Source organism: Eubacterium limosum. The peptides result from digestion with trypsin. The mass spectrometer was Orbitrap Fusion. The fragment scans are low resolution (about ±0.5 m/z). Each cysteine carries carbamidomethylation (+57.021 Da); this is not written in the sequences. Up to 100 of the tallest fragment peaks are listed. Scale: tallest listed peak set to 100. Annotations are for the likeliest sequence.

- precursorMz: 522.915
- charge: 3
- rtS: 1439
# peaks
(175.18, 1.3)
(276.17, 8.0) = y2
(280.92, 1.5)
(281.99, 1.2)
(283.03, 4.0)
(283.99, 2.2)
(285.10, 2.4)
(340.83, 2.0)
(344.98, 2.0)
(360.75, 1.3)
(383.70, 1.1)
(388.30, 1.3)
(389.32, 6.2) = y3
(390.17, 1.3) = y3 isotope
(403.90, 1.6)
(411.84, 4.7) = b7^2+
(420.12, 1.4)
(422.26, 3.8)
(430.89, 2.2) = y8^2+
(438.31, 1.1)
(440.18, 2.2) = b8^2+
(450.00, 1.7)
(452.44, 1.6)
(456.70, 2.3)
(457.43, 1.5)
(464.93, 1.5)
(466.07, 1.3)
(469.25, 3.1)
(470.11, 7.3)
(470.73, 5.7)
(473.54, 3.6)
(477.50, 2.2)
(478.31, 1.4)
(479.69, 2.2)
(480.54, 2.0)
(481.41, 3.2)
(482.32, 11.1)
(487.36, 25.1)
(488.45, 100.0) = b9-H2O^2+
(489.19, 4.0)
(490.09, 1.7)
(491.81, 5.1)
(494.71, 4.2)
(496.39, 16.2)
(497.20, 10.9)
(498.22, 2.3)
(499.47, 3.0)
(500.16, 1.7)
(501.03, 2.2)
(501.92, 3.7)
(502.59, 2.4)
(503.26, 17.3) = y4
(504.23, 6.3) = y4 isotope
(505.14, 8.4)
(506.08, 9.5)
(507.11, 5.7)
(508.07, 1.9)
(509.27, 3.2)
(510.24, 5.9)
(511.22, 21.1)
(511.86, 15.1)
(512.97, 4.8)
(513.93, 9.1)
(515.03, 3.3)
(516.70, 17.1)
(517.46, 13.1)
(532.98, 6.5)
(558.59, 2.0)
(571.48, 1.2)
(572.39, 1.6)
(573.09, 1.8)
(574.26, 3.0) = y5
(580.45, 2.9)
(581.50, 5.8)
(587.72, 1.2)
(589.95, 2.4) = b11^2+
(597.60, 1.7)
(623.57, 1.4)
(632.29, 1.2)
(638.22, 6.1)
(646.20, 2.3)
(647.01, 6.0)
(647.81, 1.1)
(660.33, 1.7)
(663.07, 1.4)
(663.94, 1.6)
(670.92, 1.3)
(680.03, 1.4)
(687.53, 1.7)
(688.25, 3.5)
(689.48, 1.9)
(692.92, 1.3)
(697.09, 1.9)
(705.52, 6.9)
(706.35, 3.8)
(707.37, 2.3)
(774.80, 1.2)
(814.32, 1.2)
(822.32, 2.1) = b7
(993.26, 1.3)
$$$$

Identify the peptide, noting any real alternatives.
* ASHFTYDGNANITR: near certain, 99%

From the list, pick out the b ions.
b7, b8 and b11.